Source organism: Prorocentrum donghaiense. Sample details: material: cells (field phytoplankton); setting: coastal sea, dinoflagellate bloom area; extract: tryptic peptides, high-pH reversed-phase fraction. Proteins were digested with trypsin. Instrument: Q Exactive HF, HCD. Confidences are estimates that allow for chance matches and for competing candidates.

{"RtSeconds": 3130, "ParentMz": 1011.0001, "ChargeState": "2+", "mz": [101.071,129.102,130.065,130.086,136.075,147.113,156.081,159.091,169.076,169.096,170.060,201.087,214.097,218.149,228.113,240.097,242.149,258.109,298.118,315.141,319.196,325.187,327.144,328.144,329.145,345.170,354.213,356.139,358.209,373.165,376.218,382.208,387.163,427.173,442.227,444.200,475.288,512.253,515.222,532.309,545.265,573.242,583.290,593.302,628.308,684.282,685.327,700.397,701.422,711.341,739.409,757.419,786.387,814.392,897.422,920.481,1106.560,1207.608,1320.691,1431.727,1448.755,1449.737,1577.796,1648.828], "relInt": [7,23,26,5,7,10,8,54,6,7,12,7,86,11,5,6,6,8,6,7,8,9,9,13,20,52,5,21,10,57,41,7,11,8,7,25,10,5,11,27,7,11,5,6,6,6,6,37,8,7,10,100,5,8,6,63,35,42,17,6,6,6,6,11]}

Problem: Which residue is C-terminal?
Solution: Residue: lysine (K).

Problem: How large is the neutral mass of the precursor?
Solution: Using (m/z − 1.00728) × 2, the mass is 2019.986 Da.

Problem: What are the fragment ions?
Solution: y1 147.11, y2 218.15, y3 319.20, y4 376.22, y5 475.29, y6 532.31, y8 700.40, y9 757.42, y10 920.48, y11 1106.56, y12 1207.61, y13 1320.69, y14 1448.76, y15 1577.80, y16 1648.83, b2 373.17, b3 444.20, b4 573.24, b6 814.39, y1-H2O 129.10, y1-NH3 130.09, y4-H2O 358.21, y9-H2O 739.41, y11-NH3++ 545.27, y14-NH3 1431.73, b5-NH3 684.28, b7-H2O 897.42, a2 345.17, a6 786.39, PA internal 169.10, AE internal 201.09, EQ-H2O internal 240.10, QL internal 242.15, EQ internal 258.11, PAGV internal 325.19, AEQ internal 329.15, PAGVG internal 382.21, WAE internal 387.16, AEQL internal 442.23, WAEQ internal 515.22, immonium Q 101.07, immonium Y 136.08, immonium W 159.09

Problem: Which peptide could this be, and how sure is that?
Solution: WWAEQLTWYGPAGVGTAK
How sure: almost certain
Other contenders: none close